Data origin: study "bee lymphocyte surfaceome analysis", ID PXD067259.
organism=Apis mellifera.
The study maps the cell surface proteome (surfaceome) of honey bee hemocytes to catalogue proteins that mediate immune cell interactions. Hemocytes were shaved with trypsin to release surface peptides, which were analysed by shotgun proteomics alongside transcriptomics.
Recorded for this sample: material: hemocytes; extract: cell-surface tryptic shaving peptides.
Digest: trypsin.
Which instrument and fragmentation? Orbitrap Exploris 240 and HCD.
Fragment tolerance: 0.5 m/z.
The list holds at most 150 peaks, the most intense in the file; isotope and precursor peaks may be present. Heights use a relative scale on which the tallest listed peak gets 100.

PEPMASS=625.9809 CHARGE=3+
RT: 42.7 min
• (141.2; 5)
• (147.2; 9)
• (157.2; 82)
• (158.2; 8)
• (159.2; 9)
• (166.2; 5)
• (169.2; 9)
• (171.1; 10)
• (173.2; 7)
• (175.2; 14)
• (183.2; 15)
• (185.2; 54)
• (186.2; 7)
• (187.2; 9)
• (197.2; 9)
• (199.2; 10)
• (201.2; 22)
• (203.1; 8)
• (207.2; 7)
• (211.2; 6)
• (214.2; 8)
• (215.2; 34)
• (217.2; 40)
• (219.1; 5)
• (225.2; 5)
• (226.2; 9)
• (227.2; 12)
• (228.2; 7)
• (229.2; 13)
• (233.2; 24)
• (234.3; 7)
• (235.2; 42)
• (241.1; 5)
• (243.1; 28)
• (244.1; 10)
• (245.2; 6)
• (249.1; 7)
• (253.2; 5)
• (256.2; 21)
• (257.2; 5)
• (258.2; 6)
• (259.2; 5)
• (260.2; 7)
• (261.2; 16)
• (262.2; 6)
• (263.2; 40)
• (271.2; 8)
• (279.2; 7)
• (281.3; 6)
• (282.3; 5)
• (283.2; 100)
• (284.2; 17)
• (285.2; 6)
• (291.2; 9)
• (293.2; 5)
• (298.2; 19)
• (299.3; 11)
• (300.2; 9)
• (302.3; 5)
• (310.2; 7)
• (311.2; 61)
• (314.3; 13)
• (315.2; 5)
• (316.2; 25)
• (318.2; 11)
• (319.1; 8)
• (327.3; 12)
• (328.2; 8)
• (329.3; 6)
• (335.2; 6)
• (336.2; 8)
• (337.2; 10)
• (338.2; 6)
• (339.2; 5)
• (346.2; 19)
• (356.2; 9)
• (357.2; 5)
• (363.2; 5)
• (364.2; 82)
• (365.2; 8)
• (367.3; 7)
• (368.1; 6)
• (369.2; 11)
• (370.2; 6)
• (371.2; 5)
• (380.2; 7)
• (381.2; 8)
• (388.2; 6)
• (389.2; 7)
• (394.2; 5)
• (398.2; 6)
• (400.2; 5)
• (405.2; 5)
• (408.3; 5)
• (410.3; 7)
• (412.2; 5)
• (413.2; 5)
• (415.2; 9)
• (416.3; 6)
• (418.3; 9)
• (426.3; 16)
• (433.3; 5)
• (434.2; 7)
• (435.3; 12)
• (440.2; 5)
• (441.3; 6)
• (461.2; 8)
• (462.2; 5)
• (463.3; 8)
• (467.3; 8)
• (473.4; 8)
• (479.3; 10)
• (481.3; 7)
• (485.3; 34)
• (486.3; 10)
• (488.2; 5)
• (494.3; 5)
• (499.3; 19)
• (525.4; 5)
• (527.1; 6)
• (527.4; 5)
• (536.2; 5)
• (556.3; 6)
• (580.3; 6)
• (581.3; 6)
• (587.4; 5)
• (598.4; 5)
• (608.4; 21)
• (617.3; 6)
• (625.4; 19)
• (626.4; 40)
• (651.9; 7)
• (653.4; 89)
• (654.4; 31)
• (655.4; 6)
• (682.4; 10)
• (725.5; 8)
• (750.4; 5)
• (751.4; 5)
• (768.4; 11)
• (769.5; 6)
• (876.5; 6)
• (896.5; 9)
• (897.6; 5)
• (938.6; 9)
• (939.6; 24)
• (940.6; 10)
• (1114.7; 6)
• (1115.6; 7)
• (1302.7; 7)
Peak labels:
175.2,y(1) +R
485.3,y(3) +FY
243.1,y(3)++
653.4,y(5) +PA
327.3,y(5)++
768.4,y(6) +D
896.5,y(7) +K
1114.7,y(9) +SM
608.4,y(10)++ +T
185.2,b(2) +AL
314.3,b(3) +E
157.2,a(2)
486.3,y(3) M+1
654.4,y(5) M+1
769.5,y(6) M+1
897.6,y(7) M+1
First choice: ALEIFSTSMKDPAFYR
Chance of being right: 99%
Mass error: -1.5 ppm
Bonds covered: 9 of 15
Taxon: Apis mellifera
Peptide ends: one end was not made by the enzyme